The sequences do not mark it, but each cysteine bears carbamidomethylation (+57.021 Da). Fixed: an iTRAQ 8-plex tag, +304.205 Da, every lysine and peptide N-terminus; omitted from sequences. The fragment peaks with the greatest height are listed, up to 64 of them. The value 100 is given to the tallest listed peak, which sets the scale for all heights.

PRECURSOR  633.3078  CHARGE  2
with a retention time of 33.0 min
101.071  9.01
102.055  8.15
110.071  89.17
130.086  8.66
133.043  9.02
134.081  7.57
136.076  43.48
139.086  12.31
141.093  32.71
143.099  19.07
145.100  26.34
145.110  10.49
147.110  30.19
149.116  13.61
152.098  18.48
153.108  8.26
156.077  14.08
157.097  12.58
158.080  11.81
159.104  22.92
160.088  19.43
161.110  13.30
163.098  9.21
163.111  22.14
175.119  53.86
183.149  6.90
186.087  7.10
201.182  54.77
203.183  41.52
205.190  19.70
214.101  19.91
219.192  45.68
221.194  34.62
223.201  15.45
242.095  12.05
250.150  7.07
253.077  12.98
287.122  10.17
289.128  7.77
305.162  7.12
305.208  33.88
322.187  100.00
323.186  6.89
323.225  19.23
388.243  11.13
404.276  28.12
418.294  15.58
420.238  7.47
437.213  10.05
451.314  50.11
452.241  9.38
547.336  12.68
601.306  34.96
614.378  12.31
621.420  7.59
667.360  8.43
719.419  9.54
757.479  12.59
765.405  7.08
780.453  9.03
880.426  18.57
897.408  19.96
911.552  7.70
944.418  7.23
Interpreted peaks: y1 175.12, y2 322.19, y3 437.21, b1 452.24, b5 944.42, y2-NH3 305.16, b4-CH4SO 765.41, parent-CH4SO 2+ 601.31, immonium Y 136.08
Best match: M[Oxidation]VYDDFR (98%)
Mods: oxidation on M1 | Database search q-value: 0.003 | Protein match: Dipeptidyl peptidase 1 (C7M84_002197, A0A423TRJ6) | Residues: 378-384 | Protein's organism: Penaeus vannamei | Termini: one end was not made by the enzyme | Stretches of unproven order: V2-D4

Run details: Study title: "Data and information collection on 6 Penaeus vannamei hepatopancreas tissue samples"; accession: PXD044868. Organism(s): Penaeus vannamei. The digesting enzyme was trypsin. Run on Q Exactive HF.